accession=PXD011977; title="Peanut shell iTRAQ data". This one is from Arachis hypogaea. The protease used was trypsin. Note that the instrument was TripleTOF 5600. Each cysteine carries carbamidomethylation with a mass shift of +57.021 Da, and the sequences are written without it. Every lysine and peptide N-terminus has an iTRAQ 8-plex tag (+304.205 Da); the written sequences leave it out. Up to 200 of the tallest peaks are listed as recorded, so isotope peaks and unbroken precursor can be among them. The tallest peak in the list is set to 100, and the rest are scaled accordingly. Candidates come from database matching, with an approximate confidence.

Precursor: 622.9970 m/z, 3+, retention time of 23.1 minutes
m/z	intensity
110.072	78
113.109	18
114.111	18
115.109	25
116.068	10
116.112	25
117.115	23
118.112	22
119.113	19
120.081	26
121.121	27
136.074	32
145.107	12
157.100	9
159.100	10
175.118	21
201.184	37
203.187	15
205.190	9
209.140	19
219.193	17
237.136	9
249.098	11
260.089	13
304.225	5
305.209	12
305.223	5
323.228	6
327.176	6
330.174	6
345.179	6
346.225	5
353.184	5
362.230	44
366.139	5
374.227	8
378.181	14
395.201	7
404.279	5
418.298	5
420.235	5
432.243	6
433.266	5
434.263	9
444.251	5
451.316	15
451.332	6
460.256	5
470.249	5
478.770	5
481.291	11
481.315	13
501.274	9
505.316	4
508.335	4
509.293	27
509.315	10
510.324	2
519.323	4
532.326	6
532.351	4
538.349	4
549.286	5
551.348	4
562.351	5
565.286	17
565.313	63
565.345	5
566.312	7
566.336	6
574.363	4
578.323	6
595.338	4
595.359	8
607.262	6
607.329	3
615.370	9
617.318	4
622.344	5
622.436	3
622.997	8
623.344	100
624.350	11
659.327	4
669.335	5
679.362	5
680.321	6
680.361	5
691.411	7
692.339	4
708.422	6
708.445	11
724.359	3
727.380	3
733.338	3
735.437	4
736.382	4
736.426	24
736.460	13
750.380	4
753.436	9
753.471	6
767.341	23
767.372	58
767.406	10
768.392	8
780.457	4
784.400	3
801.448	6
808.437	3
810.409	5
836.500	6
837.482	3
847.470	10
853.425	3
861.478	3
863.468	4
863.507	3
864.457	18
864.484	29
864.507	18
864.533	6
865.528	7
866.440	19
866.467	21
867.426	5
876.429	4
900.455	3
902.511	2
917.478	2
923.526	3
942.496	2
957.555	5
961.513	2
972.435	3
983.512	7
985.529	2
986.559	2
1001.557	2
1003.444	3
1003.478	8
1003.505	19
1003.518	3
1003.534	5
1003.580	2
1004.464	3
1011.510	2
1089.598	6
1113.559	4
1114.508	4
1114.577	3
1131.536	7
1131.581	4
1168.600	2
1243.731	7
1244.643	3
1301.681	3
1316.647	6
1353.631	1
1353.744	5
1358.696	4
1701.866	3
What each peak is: 110.072 = Imm-H, 113.109 = reporter ion, 114.111 = reporter ion, 115.109 = reporter ion, 116.112 = reporter ion, 117.115 = reporter ion, 118.112 = reporter ion, 119.113 = reporter ion, 121.121 = reporter ion, 136.074 = Imm-Y, 175.118 = y1, 260.089 = int(SDG), 305.209 = whole tag, 362.230 = b1, 378.181 = y3-NH3, 395.201 = y3, 481.315 = a2, 501.274 = b6(2+), 509.293 = b2, 565.313 = y5, 566.312 = y5 iso1, 595.359 = a3, 617.318 = p-NH3(3+), 622.997 = p(3+), 680.321 = y6, 680.361 = b10(2+), 736.426 = b4, 767.372 = y7, 847.470 = b5-NH3, 864.484 = b5, 866.440 = y8, 1001.557 = b6, 1003.505 = y9, 1113.559 = y10-H2O, 1114.508 = y10-NH3, 1131.536 = y10, 1244.643 = y11, 1358.696 = y12
Best hit: GFNLQHVSDGLYGR
Assignment confidence: 99%
Alternative assignments: none
Calculated mass: 1865.9691 Da
Precursor mass error: +0.0 ppm
Intensity explained: 45%
Bonds covered: 12 of 13
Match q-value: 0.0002